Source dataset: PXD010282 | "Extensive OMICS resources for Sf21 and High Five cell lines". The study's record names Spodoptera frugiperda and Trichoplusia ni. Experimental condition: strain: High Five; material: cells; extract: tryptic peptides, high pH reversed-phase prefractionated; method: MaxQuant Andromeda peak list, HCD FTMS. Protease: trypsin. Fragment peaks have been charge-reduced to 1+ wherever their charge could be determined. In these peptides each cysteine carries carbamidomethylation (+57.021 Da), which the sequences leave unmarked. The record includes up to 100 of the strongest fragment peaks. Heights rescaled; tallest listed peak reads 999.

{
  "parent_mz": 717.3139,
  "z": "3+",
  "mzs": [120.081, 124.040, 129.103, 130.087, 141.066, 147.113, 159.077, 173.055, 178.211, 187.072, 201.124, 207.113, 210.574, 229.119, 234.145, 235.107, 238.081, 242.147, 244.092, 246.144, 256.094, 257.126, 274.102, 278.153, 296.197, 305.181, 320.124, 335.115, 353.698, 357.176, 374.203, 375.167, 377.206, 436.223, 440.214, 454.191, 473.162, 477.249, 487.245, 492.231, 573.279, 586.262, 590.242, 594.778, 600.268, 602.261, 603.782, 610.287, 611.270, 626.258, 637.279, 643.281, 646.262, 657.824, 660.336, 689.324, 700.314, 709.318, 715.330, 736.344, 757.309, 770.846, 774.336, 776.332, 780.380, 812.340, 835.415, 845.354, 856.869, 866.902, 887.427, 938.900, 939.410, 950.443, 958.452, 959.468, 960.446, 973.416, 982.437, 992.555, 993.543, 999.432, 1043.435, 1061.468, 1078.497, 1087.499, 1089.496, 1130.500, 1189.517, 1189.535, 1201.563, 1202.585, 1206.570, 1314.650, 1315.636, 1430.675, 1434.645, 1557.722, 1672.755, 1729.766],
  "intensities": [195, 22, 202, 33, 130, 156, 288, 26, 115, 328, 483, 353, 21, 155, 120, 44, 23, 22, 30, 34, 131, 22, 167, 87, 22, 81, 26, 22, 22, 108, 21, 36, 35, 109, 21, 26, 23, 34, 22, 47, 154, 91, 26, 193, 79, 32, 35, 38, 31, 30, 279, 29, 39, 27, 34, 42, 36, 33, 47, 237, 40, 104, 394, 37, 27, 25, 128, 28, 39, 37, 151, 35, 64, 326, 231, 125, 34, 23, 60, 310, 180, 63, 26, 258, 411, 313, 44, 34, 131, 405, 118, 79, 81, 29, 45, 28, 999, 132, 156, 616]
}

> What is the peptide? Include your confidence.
{"GESFGDQDNLEALHCQAMK": 0.99}

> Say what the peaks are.
y1 (147.113), y2 (278.153), y4 (477.249), y5 (637.279), y6 (774.336), y7 (887.427), y8 (958.452), y9 (1087.499), y11 (1314.650), y11(2+) (657.824), y12(2+) (715.330), y13 (1557.722), y14 (1672.755), y15 (1729.766), y17(2+) (982.437), b2 (187.072), b3 (274.102), y1-H2O (129.103), y1-NH3 (130.087), y6-NH3 (757.309), y13-NH3(2+) (770.846), y15-NH3(2+) (856.869), y17-H2O(2+) (973.416), b3-H2O (256.094), a2 (159.077), int(FGD) (320.124), int(NLE) (357.176), int(DQDN) (473.162), F immonium (120.081)

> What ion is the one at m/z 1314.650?
mz=1314.650; ion=y11; description=the last 11 residues (NLEALHCQAMK), charge 1+

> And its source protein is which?
28S ribosomal protein S30, mitochondrial (LOC113503435, A0A7E5WKH0, Trichoplusia ni), residues 316 to 334.

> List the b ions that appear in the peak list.
b2 and b3.